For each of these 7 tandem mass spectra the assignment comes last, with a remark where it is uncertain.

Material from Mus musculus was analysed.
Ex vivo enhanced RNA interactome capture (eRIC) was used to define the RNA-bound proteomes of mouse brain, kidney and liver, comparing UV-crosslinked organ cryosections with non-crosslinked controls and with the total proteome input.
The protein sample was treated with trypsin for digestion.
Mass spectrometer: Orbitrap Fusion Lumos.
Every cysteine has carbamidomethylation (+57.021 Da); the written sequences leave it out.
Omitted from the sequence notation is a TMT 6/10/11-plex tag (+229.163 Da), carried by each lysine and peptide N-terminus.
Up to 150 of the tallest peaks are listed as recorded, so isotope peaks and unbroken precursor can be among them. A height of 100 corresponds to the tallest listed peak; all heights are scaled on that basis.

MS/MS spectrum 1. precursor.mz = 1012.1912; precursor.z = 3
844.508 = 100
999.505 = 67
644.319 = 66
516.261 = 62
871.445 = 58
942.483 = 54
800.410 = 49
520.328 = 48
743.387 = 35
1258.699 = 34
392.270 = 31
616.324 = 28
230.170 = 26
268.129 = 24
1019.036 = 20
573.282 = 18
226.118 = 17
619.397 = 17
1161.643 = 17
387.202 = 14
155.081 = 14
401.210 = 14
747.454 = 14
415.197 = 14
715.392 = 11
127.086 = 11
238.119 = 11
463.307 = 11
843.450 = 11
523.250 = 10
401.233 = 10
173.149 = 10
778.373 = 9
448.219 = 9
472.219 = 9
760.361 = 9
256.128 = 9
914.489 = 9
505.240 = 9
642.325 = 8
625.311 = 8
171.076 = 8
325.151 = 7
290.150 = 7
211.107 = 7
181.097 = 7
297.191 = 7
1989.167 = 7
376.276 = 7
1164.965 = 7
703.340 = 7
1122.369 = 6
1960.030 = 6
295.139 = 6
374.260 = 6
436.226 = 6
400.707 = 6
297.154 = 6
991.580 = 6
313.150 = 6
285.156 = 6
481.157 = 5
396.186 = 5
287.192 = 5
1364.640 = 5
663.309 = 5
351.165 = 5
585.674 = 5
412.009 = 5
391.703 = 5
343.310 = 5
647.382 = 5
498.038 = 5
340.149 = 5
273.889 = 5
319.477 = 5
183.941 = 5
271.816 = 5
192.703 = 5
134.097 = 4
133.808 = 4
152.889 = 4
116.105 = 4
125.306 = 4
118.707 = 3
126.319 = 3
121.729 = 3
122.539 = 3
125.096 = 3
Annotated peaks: no ion series assigned
Peptide: no confident match

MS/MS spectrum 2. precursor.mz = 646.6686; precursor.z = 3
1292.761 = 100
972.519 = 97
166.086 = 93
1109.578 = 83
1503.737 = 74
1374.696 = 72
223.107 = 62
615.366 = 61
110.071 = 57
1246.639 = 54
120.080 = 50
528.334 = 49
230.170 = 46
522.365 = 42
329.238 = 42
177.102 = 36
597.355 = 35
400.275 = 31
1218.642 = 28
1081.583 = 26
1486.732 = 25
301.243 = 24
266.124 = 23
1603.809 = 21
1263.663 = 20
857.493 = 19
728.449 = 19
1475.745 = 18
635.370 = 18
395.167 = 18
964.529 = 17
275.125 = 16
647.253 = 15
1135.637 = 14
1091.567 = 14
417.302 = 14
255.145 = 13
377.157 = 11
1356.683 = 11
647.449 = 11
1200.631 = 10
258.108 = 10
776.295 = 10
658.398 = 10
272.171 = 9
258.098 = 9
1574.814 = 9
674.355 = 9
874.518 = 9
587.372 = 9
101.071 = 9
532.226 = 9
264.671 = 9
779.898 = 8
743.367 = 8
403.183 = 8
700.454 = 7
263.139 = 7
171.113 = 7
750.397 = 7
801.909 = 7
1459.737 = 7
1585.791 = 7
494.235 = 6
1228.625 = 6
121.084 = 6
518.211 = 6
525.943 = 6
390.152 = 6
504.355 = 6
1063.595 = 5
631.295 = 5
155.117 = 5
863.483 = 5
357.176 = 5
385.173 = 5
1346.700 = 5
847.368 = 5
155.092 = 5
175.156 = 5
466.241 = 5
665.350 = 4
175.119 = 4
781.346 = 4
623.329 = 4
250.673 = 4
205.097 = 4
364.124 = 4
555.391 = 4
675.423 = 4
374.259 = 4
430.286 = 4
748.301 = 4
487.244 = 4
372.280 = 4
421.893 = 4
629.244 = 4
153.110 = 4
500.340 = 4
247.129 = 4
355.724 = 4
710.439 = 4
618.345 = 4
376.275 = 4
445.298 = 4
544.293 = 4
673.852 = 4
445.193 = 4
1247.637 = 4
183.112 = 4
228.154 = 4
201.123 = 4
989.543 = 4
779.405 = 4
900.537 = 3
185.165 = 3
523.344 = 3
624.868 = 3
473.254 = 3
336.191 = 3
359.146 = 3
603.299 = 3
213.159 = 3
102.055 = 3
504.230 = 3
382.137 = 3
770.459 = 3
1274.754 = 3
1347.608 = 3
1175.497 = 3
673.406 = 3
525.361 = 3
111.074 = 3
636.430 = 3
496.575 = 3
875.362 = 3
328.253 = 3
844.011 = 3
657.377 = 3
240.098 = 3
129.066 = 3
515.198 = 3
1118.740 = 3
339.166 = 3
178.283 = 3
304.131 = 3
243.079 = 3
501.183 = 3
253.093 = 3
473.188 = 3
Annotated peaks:
166.086: y(1) +F
223.107: y(2) +G
336.191: y(3) +I
329.238: b(1) +V
400.275: b(2) +A
528.334: b(3) +Q
615.366: b(4) +S
728.449: b(5) +I
857.493: b(6) +E
972.519: b(7) +D
1109.578: b(8) +H
1246.639: b(9) +H
1374.696: b(10) +Q
1503.737: b(11) +E
801.909: b(12)++ +V
205.097: y(2)-H2O
674.355: y(6)-H2O
597.355: b(4)-H2O
710.439: b(5)-H2O
1091.567: b(8)-H2O
1228.625: b(9)-H2O
1356.683: b(10)-H2O
743.367: b(11)-H2O++
1585.791: b(12)-NH3
301.243: a(1)
372.280: a(2)
500.340: a(3)
587.372: a(4)
700.454: a(5)
1081.583: a(8)
1218.642: a(9)
1346.700: a(10)
1475.745: a(11)
171.113: IG internal
183.112: SI-H2O internal
185.165: VI-CO internal
201.123: SI internal
213.159: VI internal
240.098: QE-H2O internal
247.129: HH-CO internal
253.093: DH internal
258.108: QE internal
266.124: HQ internal
275.125: HH internal
339.166: QEV-H2O internal
357.176: QEV internal
364.124: EDH-H2O internal
377.157: HQE-H2O internal
382.137: EDH internal
390.152: DHH internal
395.167: HQE internal
403.183: HHQ internal
445.193: SIED internal
494.235: HQEV internal
518.211: DHHQ internal
532.226: HHQE internal
101.071: imm. Q
102.055: imm. E
110.071: imm. H
120.080: imm. F
230.170: intact tag
111.074: imm. H 13C
121.084: imm. F 13C
1247.637: b(9) 13C
Peptide: VAQSIEDHHQEVIGF, probability 99%
Modified residues: only the fixed ones | Elemental formula: C83[13C]4H133N22[15N]O27 | Theoretical neutral mass: 1936.9846 Da | Intensity explained: 66% | Species: Mus musculus

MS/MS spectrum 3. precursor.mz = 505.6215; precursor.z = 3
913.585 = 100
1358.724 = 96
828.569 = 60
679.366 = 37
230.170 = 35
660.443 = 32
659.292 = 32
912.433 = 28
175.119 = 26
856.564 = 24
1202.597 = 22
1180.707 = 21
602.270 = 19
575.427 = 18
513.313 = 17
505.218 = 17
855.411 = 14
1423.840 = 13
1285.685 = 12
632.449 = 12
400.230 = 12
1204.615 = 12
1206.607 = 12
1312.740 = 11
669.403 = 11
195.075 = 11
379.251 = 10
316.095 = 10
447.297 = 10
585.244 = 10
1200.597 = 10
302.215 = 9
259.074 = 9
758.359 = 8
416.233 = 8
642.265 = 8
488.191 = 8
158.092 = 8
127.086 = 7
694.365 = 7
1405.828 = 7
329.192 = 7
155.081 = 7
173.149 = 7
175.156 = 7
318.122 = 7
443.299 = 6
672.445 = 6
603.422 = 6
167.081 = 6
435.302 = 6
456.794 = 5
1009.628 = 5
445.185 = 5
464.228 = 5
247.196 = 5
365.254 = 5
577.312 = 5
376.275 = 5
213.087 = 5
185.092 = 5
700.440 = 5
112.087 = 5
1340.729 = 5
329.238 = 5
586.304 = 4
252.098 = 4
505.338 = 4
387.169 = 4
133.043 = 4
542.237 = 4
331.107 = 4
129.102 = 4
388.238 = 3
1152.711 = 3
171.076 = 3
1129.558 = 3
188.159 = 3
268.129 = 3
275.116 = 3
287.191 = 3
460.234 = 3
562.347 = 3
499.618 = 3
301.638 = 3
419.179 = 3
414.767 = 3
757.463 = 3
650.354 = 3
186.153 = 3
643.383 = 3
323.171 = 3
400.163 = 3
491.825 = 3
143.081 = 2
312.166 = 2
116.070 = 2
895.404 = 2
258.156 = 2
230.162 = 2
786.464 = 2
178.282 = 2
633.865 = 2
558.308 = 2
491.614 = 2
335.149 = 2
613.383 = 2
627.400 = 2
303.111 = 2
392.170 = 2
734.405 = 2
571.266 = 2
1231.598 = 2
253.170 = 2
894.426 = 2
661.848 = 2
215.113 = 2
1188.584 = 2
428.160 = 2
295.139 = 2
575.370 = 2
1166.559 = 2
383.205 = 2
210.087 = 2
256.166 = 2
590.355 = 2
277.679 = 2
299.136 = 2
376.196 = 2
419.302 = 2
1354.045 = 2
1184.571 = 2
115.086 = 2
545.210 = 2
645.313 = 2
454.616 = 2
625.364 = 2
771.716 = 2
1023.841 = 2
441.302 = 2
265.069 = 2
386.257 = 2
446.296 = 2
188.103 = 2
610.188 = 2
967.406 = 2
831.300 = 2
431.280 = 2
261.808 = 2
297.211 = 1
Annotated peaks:
175.119: y(1) +R
335.149: y(2) +C
392.170: y(3) +G
602.270: y(5) +PP[Oxidation]
301.638: y(5)++
659.292: y(6) +G
758.359: y(7) +V
379.251: b(3)++ +KGP[Oxidation]
856.564: b(4) +V
913.585: b(5) +G
562.347: b(7)++ +PP[Oxidation]
1180.707: b(8) +G
1340.729: b(9) +C
158.092: y(1)-NH3
318.122: y(2)-NH3
488.191: y(4)-NH3
585.244: y(5)-NH3
642.265: y(6)-NH3
828.569: a(4)
1152.711: a(8)
1312.740: a(9)
499.618: p-H2O+++
268.129: GPP[Oxidation] internal
331.107: P[Oxidation]GC internal
428.160: PP[Oxidation]GC internal
112.087: imm. R-NH3
133.043: imm. C(cam)
230.170: intact tag
Peptide: KGP[Oxidation]VGPP[Oxidation]GCR, probability 60%

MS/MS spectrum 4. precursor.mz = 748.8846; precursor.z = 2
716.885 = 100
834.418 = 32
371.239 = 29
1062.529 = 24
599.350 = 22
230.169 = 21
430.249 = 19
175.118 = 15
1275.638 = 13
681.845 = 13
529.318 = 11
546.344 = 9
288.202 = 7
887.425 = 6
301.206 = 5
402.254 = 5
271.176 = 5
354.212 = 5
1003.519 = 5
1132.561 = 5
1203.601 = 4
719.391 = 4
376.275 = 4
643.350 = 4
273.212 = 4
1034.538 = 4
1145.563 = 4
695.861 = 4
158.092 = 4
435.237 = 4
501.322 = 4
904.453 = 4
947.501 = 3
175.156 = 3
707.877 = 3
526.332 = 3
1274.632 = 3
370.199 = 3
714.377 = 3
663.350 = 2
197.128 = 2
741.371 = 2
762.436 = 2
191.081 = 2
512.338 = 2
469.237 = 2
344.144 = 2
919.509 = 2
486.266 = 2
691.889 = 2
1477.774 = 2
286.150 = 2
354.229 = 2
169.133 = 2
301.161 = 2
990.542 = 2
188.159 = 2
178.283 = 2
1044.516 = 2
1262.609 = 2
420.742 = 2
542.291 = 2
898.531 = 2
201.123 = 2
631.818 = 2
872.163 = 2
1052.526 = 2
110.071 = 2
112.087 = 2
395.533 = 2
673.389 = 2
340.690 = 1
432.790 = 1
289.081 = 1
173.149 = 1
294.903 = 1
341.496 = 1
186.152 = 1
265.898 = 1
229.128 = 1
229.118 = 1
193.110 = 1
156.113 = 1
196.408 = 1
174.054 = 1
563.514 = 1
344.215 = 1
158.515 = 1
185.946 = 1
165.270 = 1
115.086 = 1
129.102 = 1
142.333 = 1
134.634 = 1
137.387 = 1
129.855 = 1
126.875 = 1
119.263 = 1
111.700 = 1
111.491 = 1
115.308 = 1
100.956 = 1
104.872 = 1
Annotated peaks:
175.118: y(1) +R
288.202: y(2) +L
435.237: y(3) +M[Oxidation]
663.350: y(5) +LD
301.206: b(1) +A
430.249: b(2) +E
529.318: b(3) +V
719.391: b(4) +W[Trp->Kynurenin]
834.418: b(5) +D
947.501: b(6) +L
1062.529: b(7) +D
158.092: y(1)-NH3
271.176: y(2)-NH3
371.239: y(3)-CH4SO
486.266: y(4)-CH4SO
599.350: y(5)-CH4SO
714.377: y(6)-CH4SO
904.453: y(7)-CH4SO
1003.519: y(8)-CH4SO
1132.561: y(9)-CH4SO
1044.516: b(7)-H2O
1145.563: b(8)-CH4SO
273.212: a(1)
402.254: a(2)
501.322: a(3)
919.509: a(6)
1034.538: a(7)
716.885: p-CH4SO++
344.144: DLD internal
112.087: imm. R-NH3
230.169: intact tag
Peptide: AEVW[Trp->Kynurenin]DLDM[Oxidation]LR, probability 90%
Modified residues: oxidation to kynurenine on W4 and oxidation on M8 | Elemental formula: C62[13C]4H106N15[15N]O21S | Theoretical neutral mass: 1495.7544 Da | Intensity explained: 69% | Species: Mus musculus

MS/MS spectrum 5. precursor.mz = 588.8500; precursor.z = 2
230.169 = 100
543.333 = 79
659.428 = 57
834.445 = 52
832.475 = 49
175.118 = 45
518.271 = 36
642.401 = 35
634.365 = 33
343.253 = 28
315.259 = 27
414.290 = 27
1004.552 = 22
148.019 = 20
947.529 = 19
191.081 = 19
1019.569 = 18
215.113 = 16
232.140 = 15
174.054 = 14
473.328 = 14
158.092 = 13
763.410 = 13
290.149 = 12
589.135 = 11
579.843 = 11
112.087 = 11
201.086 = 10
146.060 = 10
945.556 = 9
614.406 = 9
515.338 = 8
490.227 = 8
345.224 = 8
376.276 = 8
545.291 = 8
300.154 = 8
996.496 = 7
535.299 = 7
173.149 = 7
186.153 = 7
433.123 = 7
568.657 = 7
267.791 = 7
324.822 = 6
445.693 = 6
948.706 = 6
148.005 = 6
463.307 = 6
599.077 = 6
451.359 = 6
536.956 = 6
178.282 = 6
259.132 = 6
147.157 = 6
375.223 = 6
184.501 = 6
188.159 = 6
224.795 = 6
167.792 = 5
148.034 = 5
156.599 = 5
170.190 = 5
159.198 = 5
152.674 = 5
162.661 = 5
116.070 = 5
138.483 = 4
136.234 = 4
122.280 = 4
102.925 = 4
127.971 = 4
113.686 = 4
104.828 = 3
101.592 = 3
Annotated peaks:
175.118: y(1) +R
232.140: y(2) +G
345.224: y(3) +I
535.299: y(4) +W[Trp->Kynurenin]
634.365: y(5) +V
763.410: y(6) +E
834.445: y(7) +A
343.253: b(1) +I
414.290: b(2) +A
543.333: b(3) +E
642.401: b(4) +V
832.475: b(5) +W[Trp->Kynurenin]
945.556: b(6) +I
158.092: y(1)-NH3
215.113: y(2)-NH3
518.271: y(4)-NH3
315.259: a(1)
515.338: a(3)
614.406: a(4)
579.843: p-H2O++
201.086: AE internal
290.149: VW[Trp->Kynurenin] internal
300.154: AEV internal
490.227: AEVW[Trp->Kynurenin] internal
112.087: imm. R-NH3
230.169: intact tag
Peptide: IAEVW[Trp->Kynurenin]IGR, probability 90%
Modified residues: oxidation to kynurenine on W5 | Elemental formula: C51[13C]4H90N13[15N]O14 | Theoretical neutral mass: 1175.6865 Da | Intensity explained: 61% | Species: Mus musculus

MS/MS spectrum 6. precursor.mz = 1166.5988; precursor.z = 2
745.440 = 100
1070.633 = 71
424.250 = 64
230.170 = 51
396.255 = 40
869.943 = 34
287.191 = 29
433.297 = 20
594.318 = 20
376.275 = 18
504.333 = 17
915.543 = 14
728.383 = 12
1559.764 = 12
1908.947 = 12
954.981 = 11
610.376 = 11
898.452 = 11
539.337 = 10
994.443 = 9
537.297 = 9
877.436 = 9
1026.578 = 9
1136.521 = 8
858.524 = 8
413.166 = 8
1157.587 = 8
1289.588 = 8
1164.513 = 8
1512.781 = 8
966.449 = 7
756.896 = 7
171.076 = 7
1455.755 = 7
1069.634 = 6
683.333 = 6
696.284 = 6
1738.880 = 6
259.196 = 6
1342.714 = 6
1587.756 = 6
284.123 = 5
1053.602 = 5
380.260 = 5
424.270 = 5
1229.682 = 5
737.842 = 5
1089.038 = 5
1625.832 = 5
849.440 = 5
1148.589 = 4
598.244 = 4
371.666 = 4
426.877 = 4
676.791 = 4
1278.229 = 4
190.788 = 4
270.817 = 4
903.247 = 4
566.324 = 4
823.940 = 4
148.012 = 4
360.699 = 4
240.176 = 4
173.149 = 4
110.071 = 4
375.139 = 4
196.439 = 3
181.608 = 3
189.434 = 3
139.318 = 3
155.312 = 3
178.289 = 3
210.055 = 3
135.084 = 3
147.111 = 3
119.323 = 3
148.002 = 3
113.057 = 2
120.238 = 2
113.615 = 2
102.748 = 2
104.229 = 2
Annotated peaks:
376.275: y(1) +K
433.297: y(2) +G
504.333: y(3) +A
745.440: y(6) +P[Oxidation]GA
858.524: y(7) +L
915.543: y(8) +G
1342.714: y(12)
1455.755: y(13) +P[Oxidation]
728.383: y(13)++
1512.781: y(14) +G
756.896: y(14)++
1625.832: y(15) +P[Oxidation]
1738.880: y(16) +P[Oxidation]
869.943: y(16)++
898.452: y(17)++ +G
1908.947: y(18) +P[Oxidation]
954.981: y(18)++
287.191: b(1) +G
424.250: b(2) +H
537.297: b(3) +P[Oxidation]
594.318: b(4) +G
877.436: b(7) +P[Oxidation]P[Oxidation]G
1289.588: b(11)
737.842: b(13)++ +QG
1587.756: b(14) +L
1026.578: y(9)-NH3
259.196: a(1)
396.255: a(2)
566.324: a(4)
849.440: a(7)
1559.764: a(14)
1157.587: p-H2O++
171.076: P[Oxidation]G internal
284.123: P[Oxidation]GP[Oxidation] internal
413.166: P[Oxidation]P[Oxidation]GE internal
598.244: P[Oxidation]P[Oxidation]GEQG internal
110.071: imm. H
230.170: intact tag
Peptide: GHP[Oxidation]GP[Oxidation]P[Oxidation]GP[Oxidation]P[Oxidation]GEQGLP[Oxidation]GAAGK, probability 75%

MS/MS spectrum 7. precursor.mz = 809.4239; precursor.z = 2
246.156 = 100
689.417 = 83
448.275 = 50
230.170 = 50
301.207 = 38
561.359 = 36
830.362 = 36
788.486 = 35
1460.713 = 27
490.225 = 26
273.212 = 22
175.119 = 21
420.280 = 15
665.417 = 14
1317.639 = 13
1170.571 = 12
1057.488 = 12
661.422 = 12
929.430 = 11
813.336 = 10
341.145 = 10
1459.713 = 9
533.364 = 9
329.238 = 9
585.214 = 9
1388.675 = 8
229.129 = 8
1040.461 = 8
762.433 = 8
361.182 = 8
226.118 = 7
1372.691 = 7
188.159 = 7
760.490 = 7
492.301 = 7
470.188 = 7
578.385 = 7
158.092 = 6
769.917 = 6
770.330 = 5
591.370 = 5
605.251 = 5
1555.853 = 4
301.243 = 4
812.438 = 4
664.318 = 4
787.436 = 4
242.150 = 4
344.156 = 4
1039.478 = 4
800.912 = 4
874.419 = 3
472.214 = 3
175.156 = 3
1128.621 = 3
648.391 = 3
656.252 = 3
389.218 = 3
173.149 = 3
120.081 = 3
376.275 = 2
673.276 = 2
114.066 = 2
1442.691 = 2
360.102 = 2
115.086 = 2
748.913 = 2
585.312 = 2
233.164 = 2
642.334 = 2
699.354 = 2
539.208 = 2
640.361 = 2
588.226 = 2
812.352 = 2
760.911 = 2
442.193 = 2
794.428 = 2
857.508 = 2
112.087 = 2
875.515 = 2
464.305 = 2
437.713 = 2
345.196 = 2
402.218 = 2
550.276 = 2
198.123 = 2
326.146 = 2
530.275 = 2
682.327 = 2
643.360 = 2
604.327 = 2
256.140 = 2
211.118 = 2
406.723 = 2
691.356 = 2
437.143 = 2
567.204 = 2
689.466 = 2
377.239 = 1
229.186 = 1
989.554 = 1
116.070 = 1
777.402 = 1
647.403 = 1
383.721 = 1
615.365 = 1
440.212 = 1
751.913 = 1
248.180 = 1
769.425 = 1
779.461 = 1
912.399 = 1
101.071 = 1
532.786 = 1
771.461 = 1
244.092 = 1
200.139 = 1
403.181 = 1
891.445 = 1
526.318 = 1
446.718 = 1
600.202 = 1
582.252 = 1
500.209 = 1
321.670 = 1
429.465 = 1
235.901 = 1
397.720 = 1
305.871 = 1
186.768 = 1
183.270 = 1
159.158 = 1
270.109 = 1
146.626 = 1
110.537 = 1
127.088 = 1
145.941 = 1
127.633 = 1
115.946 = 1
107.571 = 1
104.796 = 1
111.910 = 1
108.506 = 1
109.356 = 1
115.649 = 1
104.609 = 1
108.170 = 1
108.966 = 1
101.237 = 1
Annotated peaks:
175.119: y(1) +R
246.156: y(2) +A
361.182: y(3) +D
490.225: y(4) +E
605.251: y(5) +D
830.362: y(7) +PQ
929.430: y(8) +V
1057.488: y(9) +Q
1170.571: y(10) +I
1317.639: y(11) +F
301.207: b(1) +A
448.275: b(2) +F
561.359: b(3) +I
689.417: b(4) +Q
788.486: b(5) +V
1128.621: b(8) +PQD
1372.691: b(10) +ED
158.092: y(1)-NH3
229.129: y(2)-NH3
344.156: y(3)-NH3
472.214: y(4)-H2O
588.226: y(5)-NH3
812.352: y(7)-H2O
813.336: y(7)-NH3
912.399: y(8)-NH3
1039.478: y(9)-H2O
1040.461: y(9)-NH3
771.461: b(5)-NH3
273.212: a(1)
420.280: a(2)
533.364: a(3)
661.422: a(4)
760.490: a(5)
800.912: p-NH3++
198.123: PQ-CO internal
226.118: PQ internal
242.150: IQ internal
244.092: QD internal
341.145: PQD internal
360.102: DED internal
389.218: FIQ internal
440.212: VPQD internal
470.188: PQDE internal
585.214: PQDED internal
656.252: PQDEDA internal
101.071: imm. Q
112.087: imm. R-NH3
120.081: imm. F
230.170: intact tag
Peptide: AFIQVPQDEDAR, probability 99%
Modified residues: only the fixed ones | Elemental formula: C68[13C]4H113N18[15N]O23 | Theoretical neutral mass: 1616.8361 Da | Intensity explained: 74% | Species: Mus musculus